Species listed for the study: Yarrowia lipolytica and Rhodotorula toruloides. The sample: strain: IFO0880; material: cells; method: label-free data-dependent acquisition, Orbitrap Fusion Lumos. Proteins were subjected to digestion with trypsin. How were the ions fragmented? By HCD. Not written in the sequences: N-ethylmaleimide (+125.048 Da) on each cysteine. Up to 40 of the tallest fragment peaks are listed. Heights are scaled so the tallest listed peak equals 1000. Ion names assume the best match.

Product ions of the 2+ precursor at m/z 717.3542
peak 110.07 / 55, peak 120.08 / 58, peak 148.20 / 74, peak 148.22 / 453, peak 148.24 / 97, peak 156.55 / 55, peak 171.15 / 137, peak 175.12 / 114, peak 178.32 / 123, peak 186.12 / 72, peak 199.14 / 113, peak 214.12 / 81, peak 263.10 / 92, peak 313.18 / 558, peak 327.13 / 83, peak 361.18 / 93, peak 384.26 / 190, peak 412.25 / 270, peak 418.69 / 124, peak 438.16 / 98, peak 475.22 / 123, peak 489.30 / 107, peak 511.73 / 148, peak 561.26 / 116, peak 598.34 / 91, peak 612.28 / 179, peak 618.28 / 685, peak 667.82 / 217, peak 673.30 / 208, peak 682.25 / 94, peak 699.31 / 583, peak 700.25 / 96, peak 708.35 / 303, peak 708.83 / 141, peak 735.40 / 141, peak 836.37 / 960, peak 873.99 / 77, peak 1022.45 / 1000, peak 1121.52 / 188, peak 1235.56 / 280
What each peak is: 175.12 y1, 361.18 y3, 475.22 y4, 612.28 y5, 699.31 y6, 836.37 y7, 418.69 y7²⁺, 1022.45 y8, 511.73 y8²⁺, 1121.52 y9, 561.26 y9²⁺, 1235.56 y10, 618.28 y10²⁺, 667.82 y11²⁺, 199.14 b2, 313.18 b3, 412.25 b4, 598.34 b5, 735.40 b6, 171.15 a2, 384.26 a4, 708.35 prec-H2O²⁺, 708.83 prec-NH3²⁺, 186.12 internal VN-CO, 214.12 internal VN, 110.07 imm H
Suggested sequence: VVNVWHSHNGER [99%]
Mods: none; Calculated monoisotopic mass: 1432.6960 Da; Precursor error: -1.5 ppm; Intensity explained: 80%; Cleavages seen: 10 of 11; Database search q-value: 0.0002; Measured neutral mass: 1432.694 Da; Residues whose order the peaks leave open: G10-E11